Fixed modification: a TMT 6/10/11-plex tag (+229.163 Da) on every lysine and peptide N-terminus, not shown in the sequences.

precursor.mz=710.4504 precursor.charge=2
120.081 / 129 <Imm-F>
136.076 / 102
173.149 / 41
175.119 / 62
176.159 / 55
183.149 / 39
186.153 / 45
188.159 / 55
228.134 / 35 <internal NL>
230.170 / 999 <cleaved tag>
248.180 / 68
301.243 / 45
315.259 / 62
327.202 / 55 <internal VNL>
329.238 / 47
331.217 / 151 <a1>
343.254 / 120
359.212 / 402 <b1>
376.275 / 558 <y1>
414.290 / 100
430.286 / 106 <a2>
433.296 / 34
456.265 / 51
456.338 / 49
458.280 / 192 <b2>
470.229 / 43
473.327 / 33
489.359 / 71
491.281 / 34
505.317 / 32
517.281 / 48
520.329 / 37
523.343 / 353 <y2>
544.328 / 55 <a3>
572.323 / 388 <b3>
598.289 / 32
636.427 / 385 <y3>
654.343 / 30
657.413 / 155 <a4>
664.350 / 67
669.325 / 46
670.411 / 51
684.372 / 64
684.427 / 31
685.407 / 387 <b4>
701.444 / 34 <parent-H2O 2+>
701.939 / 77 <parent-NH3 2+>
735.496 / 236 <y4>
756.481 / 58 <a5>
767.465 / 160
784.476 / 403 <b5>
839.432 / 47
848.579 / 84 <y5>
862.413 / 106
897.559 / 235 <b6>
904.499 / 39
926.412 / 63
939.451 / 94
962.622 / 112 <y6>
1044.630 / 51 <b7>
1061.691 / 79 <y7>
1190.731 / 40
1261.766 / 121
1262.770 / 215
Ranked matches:
  EVNLVLFK - 99%
PTMs: only the fixed ones
Chemical formula: C62[13C]8H116N12[15N]2O16
Calculated monoisotopic mass: 1418.8903 Da
Intensity explained: 70%
Backbone bonds with an ion: 7 of 7
Source protein: E3 ubiquitin-protein ligase listerin (Ltn1, Q9VW09)
Residues: 1308-1315
Protein's organism: Drosophila melanogaster
Precursor neutral mass: 1418.886 Da

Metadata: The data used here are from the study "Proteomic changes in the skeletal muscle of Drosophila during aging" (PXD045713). Taxonomy: Drosophila melanogaster. Recorded for this sample: run type: fraction series; strain: w1118; material: thorax (skeletal muscle), male; mixed conditions: age 1 week and 8 weeks; fraction: 6. enzyme=trypsin. The spectra come from Orbitrap Fusion, and fragmentation was by HCD.